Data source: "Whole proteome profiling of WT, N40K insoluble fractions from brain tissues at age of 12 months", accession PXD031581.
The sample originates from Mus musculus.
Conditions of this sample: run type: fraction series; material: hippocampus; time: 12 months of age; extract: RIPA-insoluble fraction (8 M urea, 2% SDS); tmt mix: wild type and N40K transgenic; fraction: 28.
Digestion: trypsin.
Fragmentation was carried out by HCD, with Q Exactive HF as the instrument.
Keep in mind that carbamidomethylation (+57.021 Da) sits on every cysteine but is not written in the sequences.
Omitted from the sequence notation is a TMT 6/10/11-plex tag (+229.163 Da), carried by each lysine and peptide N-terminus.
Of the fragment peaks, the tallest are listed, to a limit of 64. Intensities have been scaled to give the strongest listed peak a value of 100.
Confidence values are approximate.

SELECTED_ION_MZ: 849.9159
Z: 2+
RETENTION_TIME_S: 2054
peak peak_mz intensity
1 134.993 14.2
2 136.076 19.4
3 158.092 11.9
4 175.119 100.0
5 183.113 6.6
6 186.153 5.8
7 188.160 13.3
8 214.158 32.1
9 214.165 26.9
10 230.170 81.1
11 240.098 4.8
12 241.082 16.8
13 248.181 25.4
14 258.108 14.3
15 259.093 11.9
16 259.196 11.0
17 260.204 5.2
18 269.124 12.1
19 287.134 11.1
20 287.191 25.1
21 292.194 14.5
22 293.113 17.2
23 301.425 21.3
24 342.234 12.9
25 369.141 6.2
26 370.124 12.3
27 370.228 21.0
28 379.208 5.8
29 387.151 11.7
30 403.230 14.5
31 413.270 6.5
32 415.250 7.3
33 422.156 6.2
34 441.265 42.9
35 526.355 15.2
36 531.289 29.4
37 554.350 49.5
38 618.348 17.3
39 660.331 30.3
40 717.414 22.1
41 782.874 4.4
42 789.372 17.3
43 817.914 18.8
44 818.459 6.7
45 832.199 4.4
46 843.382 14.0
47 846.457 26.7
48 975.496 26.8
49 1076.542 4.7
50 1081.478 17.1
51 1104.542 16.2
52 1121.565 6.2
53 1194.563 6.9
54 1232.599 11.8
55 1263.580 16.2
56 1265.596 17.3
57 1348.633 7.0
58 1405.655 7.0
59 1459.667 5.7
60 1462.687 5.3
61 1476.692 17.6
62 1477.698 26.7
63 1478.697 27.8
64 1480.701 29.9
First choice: GM[Oxidation]ALYEEEQVER
P(correct): 99%
Theoretical neutral mass: 1697.8133 Da
Precursor mass error: +2.3 ppm
Backbone bonds with an ion: 9 of 11
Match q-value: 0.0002
Measured neutral mass: 1697.817 Da
Order not fixed by the main ion series: Y5-E6, V10-E11
Annotation: immonium Y = 136.076 | y1-NH3+ = 158.092 | y1+ = 175.119 | whole tag = 230.170 | a1+ = 259.196 | y2-NH3+ = 287.134 | b1+ = 287.191 | int. EEQ-H2O = 369.141 | b2-CH4SO+ = 370.228 | int. EEQ = 387.151 | y3+ = 403.230 | int. YEE = 422.156 | b3-CH4SO+ = 441.265 | y4+ = 531.289 | b4-CH4SO+ = 554.350 | b4+ = 618.348 | y5+ = 660.331 | b5-CH4SO+ = 717.414 | y6+ = 789.372 | precursor-CH4SO++ = 817.914 | b6-CH4SO+ = 846.457 | b7-CH4SO+ = 975.496 | y8+ = 1081.478 | b8-CH4SO+ = 1104.542 | y9+ = 1194.563 | b9-CH4SO+ = 1232.599 | y10+ = 1265.596 | y11-CH4SO+ = 1348.633